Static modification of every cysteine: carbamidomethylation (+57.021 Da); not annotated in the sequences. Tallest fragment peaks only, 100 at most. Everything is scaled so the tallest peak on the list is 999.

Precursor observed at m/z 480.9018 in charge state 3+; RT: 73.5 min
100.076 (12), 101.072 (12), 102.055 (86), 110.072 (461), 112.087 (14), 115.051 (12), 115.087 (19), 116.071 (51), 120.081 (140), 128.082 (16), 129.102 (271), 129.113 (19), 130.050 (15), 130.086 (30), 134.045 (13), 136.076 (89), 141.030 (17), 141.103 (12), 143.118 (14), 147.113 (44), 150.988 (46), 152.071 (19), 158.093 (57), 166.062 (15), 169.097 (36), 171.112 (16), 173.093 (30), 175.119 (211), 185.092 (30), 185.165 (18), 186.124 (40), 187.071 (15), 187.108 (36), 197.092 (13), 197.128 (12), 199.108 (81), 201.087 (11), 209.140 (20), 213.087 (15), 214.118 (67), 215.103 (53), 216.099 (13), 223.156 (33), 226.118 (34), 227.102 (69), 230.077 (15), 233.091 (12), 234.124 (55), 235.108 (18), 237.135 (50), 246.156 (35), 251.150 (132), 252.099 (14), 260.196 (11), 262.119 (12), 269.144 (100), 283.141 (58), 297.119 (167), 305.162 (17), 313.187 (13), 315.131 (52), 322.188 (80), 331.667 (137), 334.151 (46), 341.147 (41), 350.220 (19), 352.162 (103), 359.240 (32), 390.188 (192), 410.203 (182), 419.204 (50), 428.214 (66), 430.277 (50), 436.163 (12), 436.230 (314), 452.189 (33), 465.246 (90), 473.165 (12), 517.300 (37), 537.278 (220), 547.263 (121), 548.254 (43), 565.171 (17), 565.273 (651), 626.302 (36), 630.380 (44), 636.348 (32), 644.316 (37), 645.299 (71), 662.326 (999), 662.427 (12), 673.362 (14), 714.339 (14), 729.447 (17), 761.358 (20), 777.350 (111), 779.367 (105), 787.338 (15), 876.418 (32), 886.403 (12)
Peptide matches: unknown
Observed mass: 1439.684 Da

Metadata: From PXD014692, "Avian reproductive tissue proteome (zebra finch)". Derived from Taeniopygia guttata. The study characterises the germline-restricted chromosome (GRC) of the zebra finch and tests whether GRC-linked gene paralogs are translated. Testes from seven males and ovaries from two females were analysed by gel-fractionated shotgun proteomics, searching for peptides specific to GRC-linked versus autosomal paralogs. Gonads dounced in RIPA buffer, 150 µg protein run on NuPAGE gel, 4 molecular-weight fractions per sample, in-gel trypsin digestion, StageTip desalting; EASY-nLC 1200 C18 215-min gradient, Q Exactive HF Top20 DDA, MaxQuant LFQ. Sample conditions: run type: fraction series; extract: RIPA buffer protein extract, SDS-PAGE in-gel tryptic digest. Proteolytic enzyme: trypsin. Acquired with HCD fragmentation.